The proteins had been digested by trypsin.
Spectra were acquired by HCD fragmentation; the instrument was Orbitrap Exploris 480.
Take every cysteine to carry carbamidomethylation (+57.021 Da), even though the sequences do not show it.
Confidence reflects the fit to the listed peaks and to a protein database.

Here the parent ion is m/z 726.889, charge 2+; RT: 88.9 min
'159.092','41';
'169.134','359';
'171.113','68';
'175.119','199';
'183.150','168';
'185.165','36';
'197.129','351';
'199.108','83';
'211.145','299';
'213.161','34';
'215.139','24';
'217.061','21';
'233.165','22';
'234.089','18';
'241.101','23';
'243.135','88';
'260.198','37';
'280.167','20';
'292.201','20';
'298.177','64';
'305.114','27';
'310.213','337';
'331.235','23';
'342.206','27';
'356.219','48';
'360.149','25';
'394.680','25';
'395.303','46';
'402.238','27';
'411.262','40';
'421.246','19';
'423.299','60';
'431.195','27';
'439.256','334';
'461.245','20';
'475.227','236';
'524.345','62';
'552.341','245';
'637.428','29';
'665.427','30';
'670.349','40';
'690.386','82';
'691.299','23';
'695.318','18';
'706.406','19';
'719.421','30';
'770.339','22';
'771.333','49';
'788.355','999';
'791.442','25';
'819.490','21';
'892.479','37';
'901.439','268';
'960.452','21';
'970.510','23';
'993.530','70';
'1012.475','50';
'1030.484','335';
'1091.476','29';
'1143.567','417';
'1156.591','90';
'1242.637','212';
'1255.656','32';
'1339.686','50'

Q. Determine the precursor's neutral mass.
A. 1451.763 Da [(m/z − 1.00728) × 2].

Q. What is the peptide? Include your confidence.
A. IPVLEIPTDQGDR
Assignment confidence: 0.99
Other candidates: n/a

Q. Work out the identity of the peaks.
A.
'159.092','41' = unknown;
'169.134','359' = PV-CO internal;
'171.113','68' = PT-CO internal;
'175.119','199' = y1;
'183.150','168' = a2;
'185.165','36' = VL-CO internal;
'197.129','351' = PV internal;
'199.108','83' = PT internal;
'211.145','299' = b2;
'213.161','34' = VL internal;
'215.139','24' = LE-CO internal;
'217.061','21' = unknown;
'233.165','22' = unknown;
'234.089','18' = unknown;
'241.101','23' = unknown;
'243.135','88' = LE internal;
'260.198','37' = unknown;
'280.167','20' = unknown;
'292.201','20' = b3-H2O;
'298.177','64' = unknown;
'305.114','27' = unknown;
'310.213','337' = b3;
'331.235','23' = unknown;
'342.206','27' = VLE internal;
'356.219','48' = LEI internal;
'360.149','25' = unknown;
'394.680','25' = y7++;
'395.303','46' = a4;
'402.238','27' = unknown;
'411.262','40' = unknown;
'421.246','19' = unknown;
'423.299','60' = b4;
'431.195','27' = unknown;
'439.256','334' = PVLE internal;
'461.245','20' = unknown;
'475.227','236' = y4;
'524.345','62' = a5;
'552.341','245' = b5;
'637.428','29' = a6;
'665.427','30' = b6;
'670.349','40' = y12++;
'690.386','82' = unknown;
'691.299','23' = y6;
'695.318','18' = unknown;
'706.406','19' = unknown;
'719.421','30' = unknown;
'770.339','22' = y7-H2O;
'771.333','49' = y7-NH3;
'788.355','999' = y7;
'791.442','25' = unknown;
'819.490','21' = unknown;
'892.479','37' = unknown;
'901.439','268' = y8;
'960.452','21' = unknown;
'970.510','23' = unknown;
'993.530','70' = unknown;
'1012.475','50' = y9-H2O;
'1030.484','335' = y9;
'1091.476','29' = unknown;
'1143.567','417' = y10;
'1156.591','90' = unknown;
'1242.637','212' = y11;
'1255.656','32' = unknown;
'1339.686','50' = y12

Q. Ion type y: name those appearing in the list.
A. y1, y4, y6, y7, y8, y9, y10, y11 and y12.

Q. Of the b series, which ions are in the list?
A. b2, b3, b4, b5 and b6.

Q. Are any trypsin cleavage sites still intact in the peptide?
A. Zero missed sites.

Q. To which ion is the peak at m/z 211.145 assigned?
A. The identity of the m/z 211.145 peak is b2: the first 2 residues (IP), charge 1+.